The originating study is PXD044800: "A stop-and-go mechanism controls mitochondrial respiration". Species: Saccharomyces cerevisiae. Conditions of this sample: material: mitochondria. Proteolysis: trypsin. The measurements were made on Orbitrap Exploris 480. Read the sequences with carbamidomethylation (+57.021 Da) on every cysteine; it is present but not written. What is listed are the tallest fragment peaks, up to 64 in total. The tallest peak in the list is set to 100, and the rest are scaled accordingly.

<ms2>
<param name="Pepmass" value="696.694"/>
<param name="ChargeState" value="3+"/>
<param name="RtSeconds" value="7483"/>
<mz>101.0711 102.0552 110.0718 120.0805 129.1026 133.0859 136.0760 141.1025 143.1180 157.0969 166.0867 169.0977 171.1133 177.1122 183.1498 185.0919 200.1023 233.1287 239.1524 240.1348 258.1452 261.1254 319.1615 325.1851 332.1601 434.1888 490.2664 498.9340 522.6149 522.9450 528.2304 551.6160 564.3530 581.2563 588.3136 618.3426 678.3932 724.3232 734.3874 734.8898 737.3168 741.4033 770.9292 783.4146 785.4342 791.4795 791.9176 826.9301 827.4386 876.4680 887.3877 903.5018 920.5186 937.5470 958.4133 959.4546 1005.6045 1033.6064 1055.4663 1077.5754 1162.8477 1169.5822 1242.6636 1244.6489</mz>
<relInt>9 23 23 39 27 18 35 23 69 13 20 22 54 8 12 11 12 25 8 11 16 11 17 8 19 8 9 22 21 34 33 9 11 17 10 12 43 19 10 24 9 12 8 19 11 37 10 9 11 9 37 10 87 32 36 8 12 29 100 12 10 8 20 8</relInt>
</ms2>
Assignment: KGPAPLNLEIPAYE(me)FDGDK [fairly confident, 90%]
Modified residues: methylation on E14
Elemental formula: C96H146N22O30
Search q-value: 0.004
Residues the ladder does not order: K1-L6, G17-K19
Peak identities: E immonium (102.06) | F immonium (120.08) | y1-18 (129.10) | b3-18^2 (133.09) | Y immonium (136.08) | b2-17 (169.10) | y3 (319.16) | int(PLN) (325.19) | int(PAY) (332.16) | y4 (434.19) | y9^2 (528.23) | b6 (564.35) | y5 (581.26) | b7 (678.39) | y6 (724.32) | int(PAYE(me)FD) (737.32) | b8 (791.48) | b16-18^2 (876.47) | y7 (887.39) | b9-17 (903.50) | b9 (920.52) | y8 (958.41) | a10 (1005.60) | b10 (1033.61) | y9 (1055.47)